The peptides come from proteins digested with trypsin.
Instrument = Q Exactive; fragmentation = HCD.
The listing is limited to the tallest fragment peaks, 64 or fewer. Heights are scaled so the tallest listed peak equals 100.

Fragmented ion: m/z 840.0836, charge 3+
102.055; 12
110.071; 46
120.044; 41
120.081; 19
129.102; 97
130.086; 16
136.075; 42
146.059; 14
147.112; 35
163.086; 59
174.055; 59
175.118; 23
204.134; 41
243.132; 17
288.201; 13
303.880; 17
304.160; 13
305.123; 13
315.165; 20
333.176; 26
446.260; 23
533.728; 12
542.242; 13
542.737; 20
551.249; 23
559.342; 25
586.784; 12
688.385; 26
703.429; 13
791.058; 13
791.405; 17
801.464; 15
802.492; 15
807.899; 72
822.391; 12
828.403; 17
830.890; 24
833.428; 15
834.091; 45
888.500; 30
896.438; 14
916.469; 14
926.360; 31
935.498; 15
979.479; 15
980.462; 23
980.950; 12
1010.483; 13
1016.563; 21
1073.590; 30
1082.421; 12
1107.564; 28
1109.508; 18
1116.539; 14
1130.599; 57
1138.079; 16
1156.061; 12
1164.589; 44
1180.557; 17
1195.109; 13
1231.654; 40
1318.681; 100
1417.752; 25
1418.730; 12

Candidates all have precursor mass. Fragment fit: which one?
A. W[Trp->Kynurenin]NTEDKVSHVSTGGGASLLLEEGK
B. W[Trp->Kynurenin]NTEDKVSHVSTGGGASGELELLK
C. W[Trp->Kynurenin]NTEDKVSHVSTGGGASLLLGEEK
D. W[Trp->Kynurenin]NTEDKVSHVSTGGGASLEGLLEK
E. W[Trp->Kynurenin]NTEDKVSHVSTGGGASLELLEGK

Choice E, W[Trp->Kynurenin]NTEDKVSHVSTGGGASLELLEGK.

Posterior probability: 90%
Interpreted peaks:
imm E	102.06
imm H	110.07
y1-18	129.10
y1-17	130.09
y1	147.11
a1	163.09
y2	204.13
int LE	243.13
b2	305.12
y3-18	315.17
y3	333.18
y4	446.26
b9-18^2	542.24
b9-17^2	542.74
b9^2	551.25
y5	559.34
y6	688.39
y7	801.46
precursor-18^3	834.09
y8	888.50
b19^2	980.46
y10	1016.56
y11	1073.59
y22^2	1107.56
y12	1130.60
y23-17^2	1156.06
y23^2	1164.59
y13	1231.65
y14	1318.68
y15	1417.75